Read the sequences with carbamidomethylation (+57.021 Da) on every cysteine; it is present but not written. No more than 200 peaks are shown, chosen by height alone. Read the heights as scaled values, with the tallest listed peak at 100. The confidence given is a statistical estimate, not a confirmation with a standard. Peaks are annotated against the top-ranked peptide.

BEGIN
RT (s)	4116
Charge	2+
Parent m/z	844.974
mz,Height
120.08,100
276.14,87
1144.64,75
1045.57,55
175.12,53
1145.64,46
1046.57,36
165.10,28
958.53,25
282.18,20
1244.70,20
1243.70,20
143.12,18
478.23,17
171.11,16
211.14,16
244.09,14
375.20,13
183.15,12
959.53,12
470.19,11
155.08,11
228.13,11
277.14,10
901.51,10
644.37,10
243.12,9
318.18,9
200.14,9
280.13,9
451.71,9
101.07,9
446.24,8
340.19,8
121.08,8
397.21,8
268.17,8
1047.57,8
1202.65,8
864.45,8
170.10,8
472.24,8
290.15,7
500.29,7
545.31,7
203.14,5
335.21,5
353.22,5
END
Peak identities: immonium Q 101.07, immonium F 120.08, immonium F 13C 121.08, a2 143.12, b2 171.11, y1 175.12, int(QV-CO) 200.14, int(QV) 228.13, int(FQ) 276.14, int(FQ) 13C 277.14, y2 290.15, b3 318.18, int(FQV) 375.20, b4 446.24, b5 545.31, b6 644.37, y8 901.51, y9 958.53, y9 13C 959.53, b11 1045.57, b11 13C 1046.57, b11 13C2 1047.57, y11 1144.64, y11 13C 1145.64, y12 1243.70, y12 13C 1244.70
Peptide: GIFQVVSGGTVLQLDR
Posterior probability: 99%
Could also be: none close
PTMs: none; Formula: C75H125N21O23; Theoretical neutral mass: 1687.9257 Da; Explained intensity: 75%; Bonds covered: 10 of 15; Precursor neutral mass: 1687.933 Da; Order not shown by the fragments: G1-I2, G9-V11, L12-L14

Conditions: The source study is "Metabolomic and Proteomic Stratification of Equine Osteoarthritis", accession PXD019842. The sample was obtained from Equus caballus. Experimental condition: material: synovial fluid; extract: ProteoMiner depleted. Proteins were subjected to digestion with trypsin. Spectrometer: Q Exactive.